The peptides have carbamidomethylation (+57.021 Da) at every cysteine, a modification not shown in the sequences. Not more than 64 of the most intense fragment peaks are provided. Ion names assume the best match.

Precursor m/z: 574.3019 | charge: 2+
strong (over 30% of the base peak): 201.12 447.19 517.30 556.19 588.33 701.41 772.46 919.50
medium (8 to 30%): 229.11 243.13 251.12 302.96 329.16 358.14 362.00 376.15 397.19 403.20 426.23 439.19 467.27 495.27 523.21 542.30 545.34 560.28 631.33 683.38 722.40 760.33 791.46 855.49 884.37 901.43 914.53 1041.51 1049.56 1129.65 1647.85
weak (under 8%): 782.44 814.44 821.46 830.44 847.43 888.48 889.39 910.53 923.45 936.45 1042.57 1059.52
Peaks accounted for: 517.30 y5, 588.33 y6 +A, 701.41 y7 +I, 772.46 y8 +A, 919.50 y9 +M[Oxidation], 376.15 b3 +DLM[Oxidation], 447.19 b4 +A, 560.28 b5 +I, 855.49 y9-CH4SO, 358.14 b3-H2O, 201.12 a2, 403.20 M[Oxidation]AIA internal
Ranked matches:
1. DLM[Oxidation]AIAGEALK: 99%
Calculated monoisotopic mass: 1146.5955 Da; Error: -5.4 ppm; Measured neutral mass: 1146.589 Da; Residues whose order the peaks leave open: D1-L2, G7-K11

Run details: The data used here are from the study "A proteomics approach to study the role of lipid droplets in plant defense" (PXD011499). The sample under study is from Arabidopsis thaliana. Sample details: material: leaf lipid droplets. Proteolysis: trypsin. What were the spectra measured on? TripleTOF 5600.